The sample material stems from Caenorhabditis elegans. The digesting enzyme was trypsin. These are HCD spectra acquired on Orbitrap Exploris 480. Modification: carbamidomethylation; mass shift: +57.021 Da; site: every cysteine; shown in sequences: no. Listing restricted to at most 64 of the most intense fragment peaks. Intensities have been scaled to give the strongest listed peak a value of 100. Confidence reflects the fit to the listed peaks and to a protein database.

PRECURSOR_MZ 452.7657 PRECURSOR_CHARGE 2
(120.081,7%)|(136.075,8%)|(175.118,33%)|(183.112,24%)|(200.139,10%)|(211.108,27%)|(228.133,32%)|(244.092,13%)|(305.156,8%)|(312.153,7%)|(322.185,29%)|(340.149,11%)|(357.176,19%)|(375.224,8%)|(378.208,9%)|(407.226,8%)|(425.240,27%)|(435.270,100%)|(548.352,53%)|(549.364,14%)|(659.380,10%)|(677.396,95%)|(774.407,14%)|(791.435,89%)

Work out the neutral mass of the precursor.
A neutral mass of 903.517 Da follows from (m/z − 1.00728) × 2.

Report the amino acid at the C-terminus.
R, that is, arginine.

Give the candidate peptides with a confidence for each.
{"LNEILFR": "high, 99%"}

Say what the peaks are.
{"120.081": "F immonium", "175.118": "y1", "200.139": "a2", "211.108": "b2-NH3", "228.133": "b2", "244.092": "NE internal", "305.156": "y2-NH3", "322.185": "y2", "340.149": "b3-NH3", "357.176": "b3", "435.270": "y3", "548.352": "y4", "659.380": "y5-H2O", "677.396": "y5", "774.407": "y6-NH3", "791.435": "y6"}

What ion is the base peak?
At m/z 435.270: y3, corresponding to the last 3 residues (LFR), charge 1+.

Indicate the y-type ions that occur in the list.
y1, y2, y3, y4, y5 and y6.

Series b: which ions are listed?
b2 and b3.

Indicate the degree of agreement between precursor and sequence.
Calculation gives m/z 452.7662, hence an error of -1.1 ppm.